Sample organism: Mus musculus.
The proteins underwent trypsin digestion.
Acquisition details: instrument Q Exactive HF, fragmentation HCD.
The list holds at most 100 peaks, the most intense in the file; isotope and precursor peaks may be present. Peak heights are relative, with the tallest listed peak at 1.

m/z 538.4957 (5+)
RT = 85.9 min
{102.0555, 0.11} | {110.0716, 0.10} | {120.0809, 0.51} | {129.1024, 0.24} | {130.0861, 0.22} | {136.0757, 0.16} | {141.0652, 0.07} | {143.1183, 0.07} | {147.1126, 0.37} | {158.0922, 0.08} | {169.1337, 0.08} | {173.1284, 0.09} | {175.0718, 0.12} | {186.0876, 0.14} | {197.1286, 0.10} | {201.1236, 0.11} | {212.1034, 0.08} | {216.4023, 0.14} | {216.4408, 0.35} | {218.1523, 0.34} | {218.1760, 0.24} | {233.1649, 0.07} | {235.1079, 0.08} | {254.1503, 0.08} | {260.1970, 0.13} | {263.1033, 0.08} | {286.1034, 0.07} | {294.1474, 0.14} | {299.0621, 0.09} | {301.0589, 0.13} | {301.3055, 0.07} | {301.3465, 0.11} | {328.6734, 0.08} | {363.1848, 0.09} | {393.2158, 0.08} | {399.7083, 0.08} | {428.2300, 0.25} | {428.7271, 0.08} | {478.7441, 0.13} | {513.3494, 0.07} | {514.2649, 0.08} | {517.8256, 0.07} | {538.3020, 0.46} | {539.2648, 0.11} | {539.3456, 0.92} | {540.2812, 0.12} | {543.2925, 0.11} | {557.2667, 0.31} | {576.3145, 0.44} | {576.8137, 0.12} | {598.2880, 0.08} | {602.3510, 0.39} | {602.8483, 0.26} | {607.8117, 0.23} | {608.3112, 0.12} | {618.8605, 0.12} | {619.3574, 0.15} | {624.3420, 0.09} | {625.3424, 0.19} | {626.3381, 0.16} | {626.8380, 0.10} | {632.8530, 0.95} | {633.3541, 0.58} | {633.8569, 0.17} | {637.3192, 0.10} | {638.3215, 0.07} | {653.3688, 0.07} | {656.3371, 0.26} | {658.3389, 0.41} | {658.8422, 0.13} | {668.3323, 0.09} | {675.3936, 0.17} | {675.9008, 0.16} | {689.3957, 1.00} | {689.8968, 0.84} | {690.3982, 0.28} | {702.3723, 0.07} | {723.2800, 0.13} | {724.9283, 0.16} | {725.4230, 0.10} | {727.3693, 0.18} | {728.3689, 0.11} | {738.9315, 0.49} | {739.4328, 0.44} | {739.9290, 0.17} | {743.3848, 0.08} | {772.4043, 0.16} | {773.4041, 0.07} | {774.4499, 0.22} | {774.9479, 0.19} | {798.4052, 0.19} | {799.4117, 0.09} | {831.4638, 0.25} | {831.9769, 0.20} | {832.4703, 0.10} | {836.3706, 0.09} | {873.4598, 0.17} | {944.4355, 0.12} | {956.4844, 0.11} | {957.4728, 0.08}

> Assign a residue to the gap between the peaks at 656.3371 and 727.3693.
With a residue mass of 71.0371, alanine (A) matches the gap of 71.0322.

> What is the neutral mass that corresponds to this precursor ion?
First m/z − 1.00728, then × 5: 2687.442 Da.

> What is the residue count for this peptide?
Peptide length = 26 residues.

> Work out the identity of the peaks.
147.1126 is y1; 363.1848 is y3; 557.2667 is y5; 656.3371 is y6; 328.6734 is y6++; 727.3693 is y7; 798.4052 is y8; 399.7083 is y8++; 956.4844 is y10; 478.7441 is y10++; 514.2649 is y11++; 576.3145 is b10++; 632.8530 is b11++; 689.3957 is b12++; 738.9315 is b13++; 774.4499 is b14++; 831.4638 is b15++; 129.1024 is y1-H2O; 130.0861 is y1-NH3; 598.2880 is y13-NH3++; 624.3420 is b11-NH3++; 102.0555 is Imm-E; 110.0716 is Imm-H; 576.8137 is b10++ 13C; 633.3541 is b11++ 13C; 633.8569 is b11++ 13C2; 689.8968 is b12++ 13C; 690.3982 is b12++ 13C2; 728.3689 is y7 13C; 739.4328 is b13++ 13C; 739.9290 is b13++ 13C2; 774.9479 is b14++ 13C; 799.4117 is y8 13C

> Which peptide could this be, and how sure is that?
DDVERGRLPLLLVANAGTAAVGHTDK 99%

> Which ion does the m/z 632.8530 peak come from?
m/z 632.8530 is b11++: the first 11 residues (DDVERGRLPLL), charge 2+.

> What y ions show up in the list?
y1, y3, y5, y6, y7, y8, y10 and y11.